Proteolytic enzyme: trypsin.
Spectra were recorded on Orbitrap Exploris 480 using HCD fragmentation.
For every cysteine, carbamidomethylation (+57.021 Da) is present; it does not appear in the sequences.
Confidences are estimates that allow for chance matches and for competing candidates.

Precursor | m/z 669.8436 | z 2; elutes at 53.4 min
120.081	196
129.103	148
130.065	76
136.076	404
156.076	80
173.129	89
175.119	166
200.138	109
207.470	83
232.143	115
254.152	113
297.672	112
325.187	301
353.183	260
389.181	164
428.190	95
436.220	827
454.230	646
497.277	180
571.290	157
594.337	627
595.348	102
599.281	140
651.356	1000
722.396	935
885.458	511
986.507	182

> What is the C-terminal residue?
R = arginine.

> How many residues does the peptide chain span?
14 residues in total.

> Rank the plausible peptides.
[-17.0265]-QAGLTYAGPPPAGR [99%]

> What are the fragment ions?
Imm-Y (136.076), y_1+ (175.119), y_2+ (232.143), a_4+ (325.187), b_4+ (353.183), internal YAGP (389.181), b_5-H2O+ (436.220), b_5+ (454.230), y_6+ (594.337), b_6-H2O+ (599.281), y_7+ (651.356), y_8+ (722.396), y_9+ (885.458), y_10+ (986.507)

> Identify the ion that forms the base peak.
Peak at m/z 651.356, assigned y_7+: the last 7 residues (GPPPAGR), charge 1+.

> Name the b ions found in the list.
b4 and b5.

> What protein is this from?
Cysteine-rich tail protein 1 (CYSRT1, A8MQ03), residues 97 to 110.